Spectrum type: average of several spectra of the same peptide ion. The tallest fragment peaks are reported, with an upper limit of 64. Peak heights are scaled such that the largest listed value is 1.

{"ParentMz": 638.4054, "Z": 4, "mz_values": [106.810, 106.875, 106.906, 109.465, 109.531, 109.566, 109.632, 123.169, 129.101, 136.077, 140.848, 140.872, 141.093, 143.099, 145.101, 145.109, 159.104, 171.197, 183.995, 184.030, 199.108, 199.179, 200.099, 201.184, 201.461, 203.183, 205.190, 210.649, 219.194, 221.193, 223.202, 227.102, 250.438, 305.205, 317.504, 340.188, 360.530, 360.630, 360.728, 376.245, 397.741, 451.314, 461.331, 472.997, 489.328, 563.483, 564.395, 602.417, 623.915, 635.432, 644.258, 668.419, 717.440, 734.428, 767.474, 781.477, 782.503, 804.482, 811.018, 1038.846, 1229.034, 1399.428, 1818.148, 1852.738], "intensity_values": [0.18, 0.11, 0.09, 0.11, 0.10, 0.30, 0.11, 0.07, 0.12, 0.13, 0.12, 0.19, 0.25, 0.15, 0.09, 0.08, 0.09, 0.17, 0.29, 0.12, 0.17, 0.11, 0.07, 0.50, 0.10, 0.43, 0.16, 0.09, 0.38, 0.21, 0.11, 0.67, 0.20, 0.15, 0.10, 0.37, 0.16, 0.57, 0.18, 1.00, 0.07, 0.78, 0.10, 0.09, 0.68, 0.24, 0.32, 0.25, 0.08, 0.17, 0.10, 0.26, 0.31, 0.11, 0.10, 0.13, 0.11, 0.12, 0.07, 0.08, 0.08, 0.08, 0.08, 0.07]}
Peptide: [iTRAQ8plex]-AILN[Deamidated]SVK[iTRAQ8plex]PELLQALK[iTRAQ8plex], high, 99%
PTMs: an iTRAQ 8-plex tag on the N-terminus, deamidation on N4, an iTRAQ 8-plex tag on K7 and an iTRAQ 8-plex tag on K15 | Calculated mass: 2549.5924 Da | Share of listed intensity explained: 36% | Cleavages seen: 10 of 14 | Protein match: ATP synthase subunit alpha, mitochondrial (ATPA, P92549) | Protein positions: 470-484 | Species: Arabidopsis thaliana
Peak labels: 305.205 whole tag; 340.188 internal-PEL; 376.245 b1; 451.314 y1; 461.331 a2; 489.328 b2; 564.395 y2; 602.417 b3; 635.432 y3; 668.419 b7++; 717.440 b4; 734.428 internal-N[Deamidated]SVK[iTRAQ8plex]; 781.477 b9++; 804.482 b5

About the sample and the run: Origin (species): Arabidopsis thaliana. Tandem mass spectra were obtained by HCD.